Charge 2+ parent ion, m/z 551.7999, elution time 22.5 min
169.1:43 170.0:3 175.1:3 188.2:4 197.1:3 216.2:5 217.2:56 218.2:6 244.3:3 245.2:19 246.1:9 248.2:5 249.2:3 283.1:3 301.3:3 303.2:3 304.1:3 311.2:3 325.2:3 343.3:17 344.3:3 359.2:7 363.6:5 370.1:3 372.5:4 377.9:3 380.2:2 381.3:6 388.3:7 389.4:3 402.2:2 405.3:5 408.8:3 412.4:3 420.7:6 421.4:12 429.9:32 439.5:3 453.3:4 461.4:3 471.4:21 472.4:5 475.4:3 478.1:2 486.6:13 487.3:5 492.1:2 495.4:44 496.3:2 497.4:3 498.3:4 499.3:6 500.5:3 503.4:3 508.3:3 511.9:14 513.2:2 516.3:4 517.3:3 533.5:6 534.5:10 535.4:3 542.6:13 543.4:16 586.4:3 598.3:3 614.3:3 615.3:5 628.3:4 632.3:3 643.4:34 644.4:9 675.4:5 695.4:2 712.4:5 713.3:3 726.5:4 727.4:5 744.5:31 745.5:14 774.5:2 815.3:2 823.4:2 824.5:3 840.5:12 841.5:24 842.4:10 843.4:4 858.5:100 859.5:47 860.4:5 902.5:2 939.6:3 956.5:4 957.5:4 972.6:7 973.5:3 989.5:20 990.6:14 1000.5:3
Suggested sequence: LMNTGDKPVK, 99%
PTMs: none
Formula: C47H83N13O15S
Theoretical neutral mass: 1101.5852 Da
Neutral mass: 1101.585 Da
Order taken from the database: P8-V9
Fragment annotation: y3 +PVK = 343.3 | y4 +K = 471.4 | y5 +D = 586.4 | y6 +G = 643.4 | y7 +T = 744.5 | y8 +N = 858.5 | y8²⁺ = 429.9 | y9 +M = 989.5 | y9²⁺ = 495.4 | b2 +LM = 245.2 | b3 +N = 359.2 | b6 +TGD = 632.3 | b9 +KPV = 956.5 | y3-H2O = 325.2 | y4-H2O = 453.3 | y7-H2O = 726.5 | y7-NH3 = 727.4 | y8-NH3 = 841.5 | b5-H2O = 499.3 | b6-H2O = 614.3 | b6-NH3 = 615.3 | a2 = 217.2 | y8-H2O or b8-NH3 = 840.5 | y4 13C = 472.4 | y6 13C = 644.4 | y7 13C = 745.5 | y8-NH3 13C = 842.4 | y8 13C = 859.5 | y9 13C = 990.6

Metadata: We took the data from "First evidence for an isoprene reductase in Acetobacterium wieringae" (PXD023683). Experimental condition: organism: enrichment culture (Acetobacterium wieringae and Comamonas sp.); material: cells; medium: H2/bicarbonate minimal medium; treatment: isoprene; time: 10 days. Peptides were generated by digestion with trypsin. Peptides were fragmented with HCD and the spectra were recorded on Orbitrap Fusion Lumos. Fragments were measured at unit resolution, so match them within 0.5 m/z.